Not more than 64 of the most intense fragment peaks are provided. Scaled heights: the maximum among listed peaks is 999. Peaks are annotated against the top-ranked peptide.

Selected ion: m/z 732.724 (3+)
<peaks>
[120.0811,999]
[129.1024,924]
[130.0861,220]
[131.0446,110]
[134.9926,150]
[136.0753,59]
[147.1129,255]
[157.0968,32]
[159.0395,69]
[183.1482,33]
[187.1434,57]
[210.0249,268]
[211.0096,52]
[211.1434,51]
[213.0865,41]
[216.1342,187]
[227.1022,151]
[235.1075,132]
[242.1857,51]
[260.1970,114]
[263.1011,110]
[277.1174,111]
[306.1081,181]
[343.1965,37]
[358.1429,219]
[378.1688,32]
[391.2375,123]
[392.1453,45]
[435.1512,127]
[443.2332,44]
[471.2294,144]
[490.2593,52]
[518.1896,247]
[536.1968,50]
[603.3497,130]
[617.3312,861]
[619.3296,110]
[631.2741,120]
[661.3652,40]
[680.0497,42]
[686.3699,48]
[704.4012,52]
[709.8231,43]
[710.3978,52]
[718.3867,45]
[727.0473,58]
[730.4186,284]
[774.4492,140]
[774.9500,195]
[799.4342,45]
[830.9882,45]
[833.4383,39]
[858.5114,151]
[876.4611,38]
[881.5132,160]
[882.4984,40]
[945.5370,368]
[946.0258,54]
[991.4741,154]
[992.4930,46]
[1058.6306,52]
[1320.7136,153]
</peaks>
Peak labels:
147.1129 → y1
260.1970 → y2
391.2375 → y3
617.3312 → y5
730.4186 → y6
858.5114 → y7
945.5370 → y8
1058.6306 → y9
603.3497 → y10^2+
1320.7136 → y11
710.3978 → y12^2+
774.4492 → y13^2+
830.9882 → y14^2+
881.5132 → y15^2+
946.0258 → y16^2+
680.0497 → y17^3+
159.0395 → b1
306.1081 → b2
435.1512 → b3
536.1968 → b4
991.4741 → b8
129.1024 → y1-18
130.0861 → y1-17
242.1857 → y2-18
518.1896 → b4-18
631.2741 → b5-18
131.0446 → a1
727.0473 → precursor-17^3+
183.1482 → internal LP-28
211.1434 → internal LP
216.1342 → internal SK
227.1022 → internal PE
235.1075 → internal DF-28
263.1011 → internal DF
277.1174 → internal FE
343.1965 → internal KVD
358.1429 → internal PEM
378.1688 → internal FET
471.2294 → internal LPEM
120.0811 → imm F
774.9500 → y13^2+ isotope
Peptide candidates:
* [Carbamyl]-DFETLKVDFLSKLPEMLK, probability 90%
Calculated monoisotopic mass: 2195.1548 Da; Share of listed intensity explained: 85%; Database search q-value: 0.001; From protein: Glutathione S-transferase class-mu 26 kDa isozyme (P08515); Protein positions: 114-131; Protein's organism: Schistosoma japonicum; Measured neutral mass: 2195.150 Da; Order taken from the database: P14-E15

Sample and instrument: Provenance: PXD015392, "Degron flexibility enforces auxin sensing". The sample derives from Arabidopsis thaliana. The proteins underwent trypsin digestion. Tandem mass spectra were obtained on Q Exactive Plus.